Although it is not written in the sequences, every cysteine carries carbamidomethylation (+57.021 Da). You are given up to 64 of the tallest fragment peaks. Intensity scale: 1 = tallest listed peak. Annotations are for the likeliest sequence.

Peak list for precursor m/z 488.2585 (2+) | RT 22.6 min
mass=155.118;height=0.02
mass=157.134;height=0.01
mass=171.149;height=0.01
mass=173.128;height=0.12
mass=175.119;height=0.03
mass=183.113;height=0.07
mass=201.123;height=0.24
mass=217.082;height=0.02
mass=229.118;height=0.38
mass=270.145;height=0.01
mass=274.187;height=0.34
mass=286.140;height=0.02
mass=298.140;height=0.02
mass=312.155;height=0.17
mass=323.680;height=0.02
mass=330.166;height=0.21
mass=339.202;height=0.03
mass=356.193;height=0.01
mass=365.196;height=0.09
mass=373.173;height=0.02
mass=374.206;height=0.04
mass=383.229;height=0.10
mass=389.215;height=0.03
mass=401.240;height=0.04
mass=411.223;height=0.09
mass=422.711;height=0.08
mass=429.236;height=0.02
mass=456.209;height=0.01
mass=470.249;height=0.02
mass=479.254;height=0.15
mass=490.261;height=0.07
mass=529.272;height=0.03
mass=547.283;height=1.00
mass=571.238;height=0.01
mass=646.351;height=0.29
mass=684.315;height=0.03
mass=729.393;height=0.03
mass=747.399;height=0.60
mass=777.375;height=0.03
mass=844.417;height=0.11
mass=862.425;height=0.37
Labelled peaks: {"y1": 175.119, "a2": 201.123, "internal-DT": 217.082, "b2": 229.118, "y2": 274.187, "b3-H2O": 312.155, "y6^2": 323.680, "b3": 330.166, "y7-H2O^2": 365.196, "internal-DTVG": 373.173, "y7^2": 374.206, "y3": 389.215, "a4": 401.240, "b4-H2O": 411.223, "y8-H2O^2": 422.711, "b4": 429.236, "p-H2O^2": 479.254, "y4": 490.261, "y5-H2O": 529.272, "y5": 547.283, "y6": 646.351, "b7-H2O": 684.315, "y7-H2O": 729.393, "y7": 747.399, "y8-H2O": 844.417, "y8": 862.425}
Putative IDs:
  IDTVGTDVR | very high
Mods: none
Formula: C40H70N12O16
Calculated mass: 974.5033 Da
Error: -0.8 ppm
Share of listed intensity explained: 90%
Bond coverage: 8 of 8
Precursor neutral mass: 974.502 Da

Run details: Experimental condition: run type: standard. MS/MS fragmentation: HCD. Origin: chemical peptide synthesis.